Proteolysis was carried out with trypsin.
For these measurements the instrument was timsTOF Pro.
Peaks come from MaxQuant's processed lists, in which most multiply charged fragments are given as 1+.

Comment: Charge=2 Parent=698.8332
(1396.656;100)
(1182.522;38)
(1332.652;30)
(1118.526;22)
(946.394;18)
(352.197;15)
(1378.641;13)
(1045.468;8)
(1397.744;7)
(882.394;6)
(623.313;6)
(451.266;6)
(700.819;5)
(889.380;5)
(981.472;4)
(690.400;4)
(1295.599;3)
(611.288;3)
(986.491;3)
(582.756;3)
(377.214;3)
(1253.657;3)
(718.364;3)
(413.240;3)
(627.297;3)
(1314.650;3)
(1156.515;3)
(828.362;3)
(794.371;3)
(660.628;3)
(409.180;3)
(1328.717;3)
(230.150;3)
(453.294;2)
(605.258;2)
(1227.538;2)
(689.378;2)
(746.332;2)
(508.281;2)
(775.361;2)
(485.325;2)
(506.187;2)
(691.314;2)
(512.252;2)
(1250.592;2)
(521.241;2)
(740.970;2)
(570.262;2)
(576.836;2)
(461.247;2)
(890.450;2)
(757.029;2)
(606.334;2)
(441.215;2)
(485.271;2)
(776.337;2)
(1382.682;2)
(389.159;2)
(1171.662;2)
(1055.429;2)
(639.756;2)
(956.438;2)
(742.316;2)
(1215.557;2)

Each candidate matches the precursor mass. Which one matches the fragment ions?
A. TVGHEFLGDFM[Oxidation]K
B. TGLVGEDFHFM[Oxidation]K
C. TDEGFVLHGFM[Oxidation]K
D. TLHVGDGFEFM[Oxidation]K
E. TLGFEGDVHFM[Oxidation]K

It's D: TLHVGDGFEFM[Oxidation]K.

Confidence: 99%
Labelled peaks: 441.215 [y3+], 570.262 [y4+], 889.380 [y7+], 946.394 [y8+], 1045.468 [y9+], 1182.522 [y10+], 1295.599 [y11+], 352.197 [b3+], 451.266 [b4+], 508.281 [b5+], 623.313 [b6+], 956.438 [b9+], 230.150 [y2-CH4SO+], 377.214 [y3-CH4SO+], 882.394 [y8-CH4SO+], 1118.526 [y10-CH4SO+], 582.756 [y10-H2O++], 1396.656 [prec+], 409.180 [HVGD internal]